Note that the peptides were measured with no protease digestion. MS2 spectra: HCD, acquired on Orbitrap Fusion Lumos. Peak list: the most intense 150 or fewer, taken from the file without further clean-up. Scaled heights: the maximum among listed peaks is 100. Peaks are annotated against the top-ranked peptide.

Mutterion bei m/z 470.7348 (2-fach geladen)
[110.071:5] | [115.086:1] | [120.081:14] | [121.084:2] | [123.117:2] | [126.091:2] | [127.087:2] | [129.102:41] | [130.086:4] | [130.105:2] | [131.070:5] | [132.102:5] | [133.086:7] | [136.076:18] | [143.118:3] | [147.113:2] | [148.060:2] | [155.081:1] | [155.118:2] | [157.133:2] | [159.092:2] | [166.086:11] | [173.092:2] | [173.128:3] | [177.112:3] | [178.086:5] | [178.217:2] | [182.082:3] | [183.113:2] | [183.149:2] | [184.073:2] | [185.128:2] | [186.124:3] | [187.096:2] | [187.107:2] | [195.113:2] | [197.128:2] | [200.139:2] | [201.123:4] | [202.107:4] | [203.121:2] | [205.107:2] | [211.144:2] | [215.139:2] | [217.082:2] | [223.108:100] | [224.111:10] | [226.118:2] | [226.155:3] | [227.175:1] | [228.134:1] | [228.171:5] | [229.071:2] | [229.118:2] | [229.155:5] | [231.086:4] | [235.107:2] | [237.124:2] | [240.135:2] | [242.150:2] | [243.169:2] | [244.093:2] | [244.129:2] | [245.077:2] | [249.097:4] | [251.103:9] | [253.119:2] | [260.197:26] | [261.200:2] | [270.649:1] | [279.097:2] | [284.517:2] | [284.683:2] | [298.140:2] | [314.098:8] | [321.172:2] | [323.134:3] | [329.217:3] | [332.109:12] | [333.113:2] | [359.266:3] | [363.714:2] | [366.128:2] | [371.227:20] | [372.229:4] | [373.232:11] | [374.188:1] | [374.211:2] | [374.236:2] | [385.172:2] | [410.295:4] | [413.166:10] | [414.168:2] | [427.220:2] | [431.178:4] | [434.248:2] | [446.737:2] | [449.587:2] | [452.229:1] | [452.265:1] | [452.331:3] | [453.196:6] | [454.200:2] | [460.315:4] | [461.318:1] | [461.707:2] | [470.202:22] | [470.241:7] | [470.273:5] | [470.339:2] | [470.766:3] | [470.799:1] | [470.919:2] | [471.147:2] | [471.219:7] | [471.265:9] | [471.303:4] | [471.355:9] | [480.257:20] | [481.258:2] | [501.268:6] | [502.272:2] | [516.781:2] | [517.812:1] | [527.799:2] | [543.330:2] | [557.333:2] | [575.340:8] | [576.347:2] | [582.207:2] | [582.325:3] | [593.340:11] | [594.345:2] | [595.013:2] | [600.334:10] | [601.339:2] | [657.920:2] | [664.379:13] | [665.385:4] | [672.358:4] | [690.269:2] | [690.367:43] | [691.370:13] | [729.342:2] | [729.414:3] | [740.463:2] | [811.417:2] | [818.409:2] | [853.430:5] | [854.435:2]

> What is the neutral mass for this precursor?
939.455 Da [(m/z − 1.00728) × 2].

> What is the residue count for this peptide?
8 residues in total.

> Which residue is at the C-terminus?
Residue: leucine or isoleucine (L/I).

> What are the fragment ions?
- y1, 132.102
- imm(Y), 136.076
- a2, 223.108
- a2 13C, 224.111
- y2-NH3, 243.169
- b2, 251.103
- y2, 260.197
- y2 13C, 261.200
- int. DDT-H2O, 314.098
- int. TVK, 329.217
- int. DDT, 332.109
- int. DDT 13C, 333.113
- y3, 359.266
- b3, 366.128
- y7++, 427.220
- int. DDTV, 431.178
- y4, 460.315
- y4 13C, 461.318
- y5-H2O, 557.333
- y5, 575.340
- y5 13C, 576.347
- b5, 582.207
- y6-H2O, 672.358
- y6, 690.367
- y6 13C, 691.370
- y7, 853.430
- y7 13C, 854.435

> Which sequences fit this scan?
SYDDTVKL, firm
Further peaks fit a co-eluting peptide: KSVGEVM(ox)AIGRTF (3+, m/z 470.92): y1 166.086, y4 480.257, b5 501.268, y5 593.340, b6 600.334, y6 664.379, y7 811.417, b8 818.409